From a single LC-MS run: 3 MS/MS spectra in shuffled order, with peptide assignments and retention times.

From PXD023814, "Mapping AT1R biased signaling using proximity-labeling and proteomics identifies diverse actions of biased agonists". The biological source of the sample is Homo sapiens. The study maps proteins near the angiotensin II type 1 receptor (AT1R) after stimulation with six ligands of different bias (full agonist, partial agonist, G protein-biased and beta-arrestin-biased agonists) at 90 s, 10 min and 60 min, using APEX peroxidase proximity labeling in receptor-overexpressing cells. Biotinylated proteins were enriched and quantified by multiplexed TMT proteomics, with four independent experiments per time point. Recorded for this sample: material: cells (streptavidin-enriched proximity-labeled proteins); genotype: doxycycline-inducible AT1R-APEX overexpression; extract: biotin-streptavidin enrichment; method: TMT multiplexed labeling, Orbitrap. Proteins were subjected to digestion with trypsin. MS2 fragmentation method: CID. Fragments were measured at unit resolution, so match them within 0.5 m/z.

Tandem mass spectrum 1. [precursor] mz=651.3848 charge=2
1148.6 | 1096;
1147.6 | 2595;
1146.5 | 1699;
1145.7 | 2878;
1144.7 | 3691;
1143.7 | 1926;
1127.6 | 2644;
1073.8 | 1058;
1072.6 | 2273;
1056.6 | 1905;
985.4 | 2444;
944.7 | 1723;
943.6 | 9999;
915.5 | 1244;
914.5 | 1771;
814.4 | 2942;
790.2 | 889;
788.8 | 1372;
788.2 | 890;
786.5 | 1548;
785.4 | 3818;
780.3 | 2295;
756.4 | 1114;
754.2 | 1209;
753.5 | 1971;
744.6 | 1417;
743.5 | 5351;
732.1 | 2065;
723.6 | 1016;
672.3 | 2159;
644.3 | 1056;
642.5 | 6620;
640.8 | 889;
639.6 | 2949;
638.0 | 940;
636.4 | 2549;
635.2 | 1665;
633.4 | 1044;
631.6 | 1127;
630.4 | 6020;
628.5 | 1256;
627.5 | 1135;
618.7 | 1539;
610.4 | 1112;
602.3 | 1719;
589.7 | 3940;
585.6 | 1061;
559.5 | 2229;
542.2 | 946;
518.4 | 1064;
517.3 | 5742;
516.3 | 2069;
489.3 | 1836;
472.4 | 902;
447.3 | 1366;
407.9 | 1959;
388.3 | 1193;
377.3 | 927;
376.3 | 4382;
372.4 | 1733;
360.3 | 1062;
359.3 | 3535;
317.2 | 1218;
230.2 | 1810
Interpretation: [TMT6plex]-SAEILAEIAR
Conf.: 99%
Fragment ions:
b1 317.2
y3 359.3
b2 388.3
a3 489.3
b3 517.3
b3 iso1 518.4
y5 559.5
a4 602.3
b4 630.4
b4 iso1 631.6
prec-H2O 2+ 642.5
y6 672.3
b5 743.5
b5 iso1 744.6
y7 785.4
y7 iso1 786.5
b6 814.4
y8 914.5
y8 iso1 915.5
b7 943.6
b7 iso1 944.7
y9 985.4
b8 1056.6
b9 1127.6
Elution time: 39.6 minutes

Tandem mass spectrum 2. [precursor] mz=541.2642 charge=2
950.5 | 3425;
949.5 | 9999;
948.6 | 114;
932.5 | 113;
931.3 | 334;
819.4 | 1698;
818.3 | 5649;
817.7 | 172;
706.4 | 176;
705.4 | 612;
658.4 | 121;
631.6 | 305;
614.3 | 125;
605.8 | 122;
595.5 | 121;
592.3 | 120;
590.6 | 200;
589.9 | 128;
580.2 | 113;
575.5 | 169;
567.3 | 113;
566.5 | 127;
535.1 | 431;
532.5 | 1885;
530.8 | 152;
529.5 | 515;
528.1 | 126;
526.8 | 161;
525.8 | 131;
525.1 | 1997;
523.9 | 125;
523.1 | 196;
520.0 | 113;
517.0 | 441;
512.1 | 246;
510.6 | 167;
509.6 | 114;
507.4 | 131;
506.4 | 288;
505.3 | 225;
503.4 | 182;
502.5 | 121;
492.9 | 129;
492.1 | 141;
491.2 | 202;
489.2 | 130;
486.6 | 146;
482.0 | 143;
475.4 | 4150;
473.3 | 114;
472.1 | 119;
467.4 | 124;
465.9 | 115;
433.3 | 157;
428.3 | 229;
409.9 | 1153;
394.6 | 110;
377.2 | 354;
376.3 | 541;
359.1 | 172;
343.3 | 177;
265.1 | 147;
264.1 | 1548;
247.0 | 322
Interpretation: [TMT6plex]-LC[Carbamidomethyl]SDLMN
Conf.: 99%
Fragment ions:
y2-NH3 247.0
y2 264.1
y3 377.2
a2 475.4
prec-H2O 2+ 532.5
b4 705.4
b4 iso1 706.4
b5 818.3
b5 iso1 819.4
b6-H2O 931.3
b6-H2O iso1 932.5
b6 949.5
b6 iso1 950.5
Elution time: 25.4 minutes

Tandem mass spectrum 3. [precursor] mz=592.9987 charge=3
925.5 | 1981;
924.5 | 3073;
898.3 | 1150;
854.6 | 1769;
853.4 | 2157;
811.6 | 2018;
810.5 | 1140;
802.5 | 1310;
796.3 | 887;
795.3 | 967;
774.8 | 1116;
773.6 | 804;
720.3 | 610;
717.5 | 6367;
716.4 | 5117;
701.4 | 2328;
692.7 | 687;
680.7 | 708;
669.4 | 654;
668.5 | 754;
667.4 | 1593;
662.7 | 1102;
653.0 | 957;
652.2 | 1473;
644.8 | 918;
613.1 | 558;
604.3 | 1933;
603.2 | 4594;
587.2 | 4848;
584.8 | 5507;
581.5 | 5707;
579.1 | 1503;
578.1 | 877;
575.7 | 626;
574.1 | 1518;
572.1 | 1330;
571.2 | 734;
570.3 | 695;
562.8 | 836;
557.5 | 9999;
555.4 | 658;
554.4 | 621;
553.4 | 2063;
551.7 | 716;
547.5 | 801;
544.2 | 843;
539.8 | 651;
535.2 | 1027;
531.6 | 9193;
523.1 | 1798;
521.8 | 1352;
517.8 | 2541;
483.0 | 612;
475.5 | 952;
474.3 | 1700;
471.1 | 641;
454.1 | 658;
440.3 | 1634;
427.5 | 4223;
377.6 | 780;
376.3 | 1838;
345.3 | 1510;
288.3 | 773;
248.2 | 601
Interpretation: [TMT6plex]-PLLNQEHLEELGR
Conf.: 99%
Fragment ions:
y3 345.3
y7 2+ 427.5
b2 440.3
y4 474.3
b7 2+ 531.6
b3 553.4
b3 iso1 554.4
prec-H2O 3+ 587.2
y5 603.2
y5 iso1 604.3
b9 2+ 652.2
b4 667.4
b4 iso1 668.5
y6 716.4
b11 2+ 773.6
y7 853.4
b6 924.5
b6 iso1 925.5
Elution time: 30.0 minutes